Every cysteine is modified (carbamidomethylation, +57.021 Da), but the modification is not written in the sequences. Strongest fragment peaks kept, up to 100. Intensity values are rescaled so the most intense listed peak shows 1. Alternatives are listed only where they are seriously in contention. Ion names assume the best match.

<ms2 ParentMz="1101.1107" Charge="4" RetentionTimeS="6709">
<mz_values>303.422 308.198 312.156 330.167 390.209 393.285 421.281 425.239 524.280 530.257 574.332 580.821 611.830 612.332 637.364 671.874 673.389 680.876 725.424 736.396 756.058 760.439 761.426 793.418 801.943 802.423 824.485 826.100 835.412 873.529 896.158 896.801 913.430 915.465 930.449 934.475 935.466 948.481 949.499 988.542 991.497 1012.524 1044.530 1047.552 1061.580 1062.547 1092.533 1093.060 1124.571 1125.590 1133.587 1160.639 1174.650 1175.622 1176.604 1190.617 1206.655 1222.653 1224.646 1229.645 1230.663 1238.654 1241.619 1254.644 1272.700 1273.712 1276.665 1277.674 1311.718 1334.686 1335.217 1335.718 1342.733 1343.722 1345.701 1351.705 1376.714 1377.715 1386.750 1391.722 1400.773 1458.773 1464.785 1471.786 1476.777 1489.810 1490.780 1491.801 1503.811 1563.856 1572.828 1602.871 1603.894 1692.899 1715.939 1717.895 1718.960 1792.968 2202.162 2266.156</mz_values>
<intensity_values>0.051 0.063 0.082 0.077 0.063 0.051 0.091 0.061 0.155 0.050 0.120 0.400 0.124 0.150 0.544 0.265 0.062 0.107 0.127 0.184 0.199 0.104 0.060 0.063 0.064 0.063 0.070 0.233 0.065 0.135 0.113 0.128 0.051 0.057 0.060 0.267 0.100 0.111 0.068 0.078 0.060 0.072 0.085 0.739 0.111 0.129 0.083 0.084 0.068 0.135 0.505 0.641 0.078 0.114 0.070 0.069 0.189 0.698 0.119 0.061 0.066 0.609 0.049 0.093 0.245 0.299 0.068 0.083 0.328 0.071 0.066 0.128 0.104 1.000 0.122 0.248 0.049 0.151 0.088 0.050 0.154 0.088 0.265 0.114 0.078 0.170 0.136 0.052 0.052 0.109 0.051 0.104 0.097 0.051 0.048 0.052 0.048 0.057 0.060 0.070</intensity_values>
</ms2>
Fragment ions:
- y3, 390.209
- y5, 574.332
- y6, 673.389
- y7, 760.439
- y8, 873.529
- y9, 988.542
- y10, 1125.590
- y11, 1222.653
- y11^2, 611.830
- y12, 1351.705
- y13, 1464.785
- y14, 1563.856
- y16, 1792.968
- y20, 2266.156
- y20^2, 1133.587
- y20^3, 756.058
- y22^2, 1238.654
- y22^3, 826.100
- y24^2, 1343.722
- y24^3, 896.158
- b5, 530.257
- b9, 934.475
- b10, 1047.552
- b11, 1160.639
- b12, 1273.712
- b14, 1489.810
- b15, 1602.871
- b16, 1715.939
- y12-NH3, 1334.686
- y20-CH4SO, 2202.162
- y20-H2O^2, 1124.571
- y22-CH4SO^2, 1206.655
- y22-H2O^2, 1229.645
- y24-CH4SO^2, 1311.718
- y24-NH3^2, 1335.217
- y25-NH3^2, 1391.722
- b13-H2O, 1342.733
- b14-H2O, 1471.786
- int. PLP, 308.198
- int. LSE-H2O, 312.156
- int. LSE, 330.167
- int. LPLP, 421.281
- y11^2 13C, 612.332
- y24-NH3^2 13C, 1335.718
Peptide: VPEGFFSGLILLSELLPLPLPM[Oxidation]QTTQVIEPHDISVALNTR
ID confidence: 98%
Elemental formula: C202H326N48O59S
Matched intensity: 60%
Bond coverage: 22 of 39
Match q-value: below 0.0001
Taxon: Homo sapiens
Stretches of unproven order: V1-F5, F6-L9, S13-E14, P17-L18, P19-L20, P21-T24, T25-Q26, A36-L37, N38-R40

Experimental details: Sampled organism(s): Homo sapiens. Recorded for this sample: material: anti-Flag immunoprecipitate from whole-cell lysate; extract: Flag affinity pull-down, SDS-PAGE gel bands. The digesting enzyme was trypsin. MS2 spectra: HCD, acquired on Q Exactive HF.